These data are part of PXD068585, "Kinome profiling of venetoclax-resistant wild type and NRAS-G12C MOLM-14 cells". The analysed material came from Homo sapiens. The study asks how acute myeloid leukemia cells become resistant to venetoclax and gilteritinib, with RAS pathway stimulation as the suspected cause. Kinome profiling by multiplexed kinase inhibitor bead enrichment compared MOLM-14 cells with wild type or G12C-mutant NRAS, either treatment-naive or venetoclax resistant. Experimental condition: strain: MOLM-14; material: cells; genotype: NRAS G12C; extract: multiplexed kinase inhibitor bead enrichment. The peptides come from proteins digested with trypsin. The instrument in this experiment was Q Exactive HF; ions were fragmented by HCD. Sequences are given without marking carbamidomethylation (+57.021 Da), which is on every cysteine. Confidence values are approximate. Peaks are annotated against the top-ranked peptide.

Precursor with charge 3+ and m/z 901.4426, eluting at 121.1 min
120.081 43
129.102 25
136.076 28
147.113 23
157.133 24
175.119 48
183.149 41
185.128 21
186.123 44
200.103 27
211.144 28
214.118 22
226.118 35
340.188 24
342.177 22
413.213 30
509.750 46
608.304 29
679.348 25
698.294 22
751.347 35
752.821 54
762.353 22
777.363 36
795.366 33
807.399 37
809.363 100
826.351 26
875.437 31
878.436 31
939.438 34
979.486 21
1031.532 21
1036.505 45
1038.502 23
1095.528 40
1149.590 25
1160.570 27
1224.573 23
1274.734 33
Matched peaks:
- y1 +R, 175.12
- y5, 698.29
- y6 +Q, 826.35
- y7 +L, 939.44
- y8 +V, 1038.50
- y9 +G, 1095.53
- y10 +E, 1224.57
- y13^2+ +ESL, 777.36
- b5, 608.30
- b7 +AQ, 807.40
- b8 +A, 878.44
- b9 +T, 979.49
- b10 +G, 1036.51
- b11 +I, 1149.59
- y6-CH4SO, 762.35
- y7-CH4SO, 875.44
- y9-CH4SO, 1031.53
- y10-CH4SO, 1160.57
- b10-H2O^2+, 509.75
Shortlist: {"HEDLLAQATGIESLEGVLQM[Oxidation]M[Oxidation]QTR": "99%"}
Mods: oxidation on M20 and oxidation on M21
Molecular formula: C112H188N32O41S2
Monoisotopic mass: 2701.3051 Da
Cleavages seen: 13 of 23
Observed mass: 2701.306 Da
Order not shown by the fragments: H1-L5, A6-Q7, E12-L14, M20-T23